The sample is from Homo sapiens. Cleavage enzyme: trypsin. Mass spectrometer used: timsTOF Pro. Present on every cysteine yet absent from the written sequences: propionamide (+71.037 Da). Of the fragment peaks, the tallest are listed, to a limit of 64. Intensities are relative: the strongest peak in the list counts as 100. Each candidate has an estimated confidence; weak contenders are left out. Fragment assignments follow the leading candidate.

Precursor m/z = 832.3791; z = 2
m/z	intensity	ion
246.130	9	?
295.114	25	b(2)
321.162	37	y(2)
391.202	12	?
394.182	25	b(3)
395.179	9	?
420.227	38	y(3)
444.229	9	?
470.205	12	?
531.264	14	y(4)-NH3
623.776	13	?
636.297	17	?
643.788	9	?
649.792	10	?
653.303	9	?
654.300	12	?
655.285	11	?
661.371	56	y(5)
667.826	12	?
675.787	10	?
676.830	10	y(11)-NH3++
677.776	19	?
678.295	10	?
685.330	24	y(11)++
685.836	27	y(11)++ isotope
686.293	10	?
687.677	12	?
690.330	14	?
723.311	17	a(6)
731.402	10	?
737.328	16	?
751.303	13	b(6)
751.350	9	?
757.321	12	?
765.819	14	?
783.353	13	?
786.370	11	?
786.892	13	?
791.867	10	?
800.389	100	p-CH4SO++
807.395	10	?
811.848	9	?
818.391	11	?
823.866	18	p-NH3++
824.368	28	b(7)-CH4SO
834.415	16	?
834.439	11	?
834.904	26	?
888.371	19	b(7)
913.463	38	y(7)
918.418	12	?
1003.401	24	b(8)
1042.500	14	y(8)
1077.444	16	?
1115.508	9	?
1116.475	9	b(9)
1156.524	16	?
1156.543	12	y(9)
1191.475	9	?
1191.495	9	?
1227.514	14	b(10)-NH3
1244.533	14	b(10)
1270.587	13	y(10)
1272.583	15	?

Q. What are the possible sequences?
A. M[+15.9949]FVNNEHDLQVCK
Certainty: 0.99
Next best: -

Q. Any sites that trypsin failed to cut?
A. None present.